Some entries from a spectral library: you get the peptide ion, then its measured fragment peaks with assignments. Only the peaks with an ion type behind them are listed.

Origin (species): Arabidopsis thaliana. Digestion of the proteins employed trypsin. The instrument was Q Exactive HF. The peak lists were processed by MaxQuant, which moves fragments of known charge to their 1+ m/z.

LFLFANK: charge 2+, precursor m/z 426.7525
84.081 65 <Imm-K-17>
86.097 999 <Imm-L/I>
87.056 23 <Imm-N>
120.081 804 <Imm-F>
129.102 145 <y1-18>
130.086 35 <y1-17>
147.113 81 <y1>
158.093 22 <int. AN-28>
186.087 27 <int. AN>
191.118 46 <int. FA-28>
219.113 28 <int. FA>
233.165 719 <a2>
243.145 11 <b2-18>
244.130 30 <y2-17>
261.159 454 <b2>
315.165 11 <y3-17>
332.194 172 <y3>
408.227 12 <int. FLF>
479.261 217 <y4>
575.321 11 <y5-17>
592.345 353 <b5>
739.414 70 <y6>
ID confidence: 0.99

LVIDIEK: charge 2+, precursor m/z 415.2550
72.081 248 <Imm-V>
84.081 10 <Imm-K-17>
86.097 893 <Imm-L/I>
129.102 43 <y1-18>
130.086 22 <y1-17>
147.113 72 <y1>
185.165 999 <a2>
201.123 26 <int. ID-28>
213.160 266 <b2>
215.138 12 <int. IE-28>
229.120 48 <int. ID>
243.134 21 <int. IE>
258.145 70 <y2-18>
276.155 89 <y2>
309.177 12 <y5^2>
328.187 12 <int. VID>
342.202 43 <int. IDI>
358.161 19 <int. DIE>
389.240 113 <y3>
471.245 26 <int. IDIE>
504.267 122 <y4>
617.350 480 <y5>
716.417 118 <y6>
ID confidence: 0.99